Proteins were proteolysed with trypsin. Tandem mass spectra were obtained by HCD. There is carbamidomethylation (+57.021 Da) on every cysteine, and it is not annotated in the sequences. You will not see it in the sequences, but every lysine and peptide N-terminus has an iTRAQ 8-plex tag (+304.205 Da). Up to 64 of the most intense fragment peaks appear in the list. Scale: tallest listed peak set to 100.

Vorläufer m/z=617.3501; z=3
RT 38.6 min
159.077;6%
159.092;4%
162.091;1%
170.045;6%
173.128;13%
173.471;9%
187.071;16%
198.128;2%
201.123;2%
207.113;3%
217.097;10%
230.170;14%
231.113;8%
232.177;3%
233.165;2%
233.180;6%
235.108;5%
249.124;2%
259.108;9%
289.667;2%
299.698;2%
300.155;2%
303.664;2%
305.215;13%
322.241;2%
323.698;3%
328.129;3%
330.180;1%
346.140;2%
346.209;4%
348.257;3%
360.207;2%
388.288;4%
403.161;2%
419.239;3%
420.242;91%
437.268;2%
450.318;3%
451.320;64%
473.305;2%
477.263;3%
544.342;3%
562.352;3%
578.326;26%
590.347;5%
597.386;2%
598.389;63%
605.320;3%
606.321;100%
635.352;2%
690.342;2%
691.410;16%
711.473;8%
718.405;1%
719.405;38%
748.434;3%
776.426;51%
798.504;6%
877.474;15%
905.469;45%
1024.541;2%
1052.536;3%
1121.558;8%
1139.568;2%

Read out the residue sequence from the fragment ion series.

Precursor (3+) at m/z 617.3501: neutral mass 1849.028 Da.

y series, reading in from the C-terminus, initial value water plus a proton (19.018):
y1 451.320: +432.302 = K(+304.21)
y2 598.389: +147.069 = F
y3 711.473: +113.084 = L/I
y4 798.504: +87.031 = S
Difference between MH+ and the last y ion: 1051.53 = residues left unassigned

The b ladder begins at 1.007 (a proton) and is read from the N-terminus:
b1 420.242: +419.235 = D with the terminal +304.21
b2 606.321: +186.079 = W
b3 719.405: +113.084 = L/I
b4 776.426: +57.021 = G
b5 905.469: +129.043 = E
b6 1052.536: +147.067 = F
b7 1139.568: +87.032 = S
Last b ion to MH+ minus water: 692.46 = residues left unassigned

The match is DWIGEFSLFK (calculated mass 1849.024 Da). Caveat: nothing in these steps tells L from I.

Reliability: firm
Ions assigned: 159.08 internal GE-CO, 159.09 W immonium, 173.13 internal SL-CO, 187.07 internal GE, 201.12 internal SL, 207.11 internal FS-CO, 217.10 internal FS-H2O, 235.11 internal FS, 299.70 y2 2+, 300.16 internal IGE, 305.22 intact tag, 420.24 b1, 451.32 y1, 578.33 a2, 598.39 y2, 606.32 b2, 691.41 a3, 711.47 y3, 719.41 b3, 748.43 a4, 776.43 b4, 798.50 y4, 877.47 a5, 905.47 b5, 1024.54 a6, 1052.54 b6, 1121.56 b7-H2O, 1139.57 b7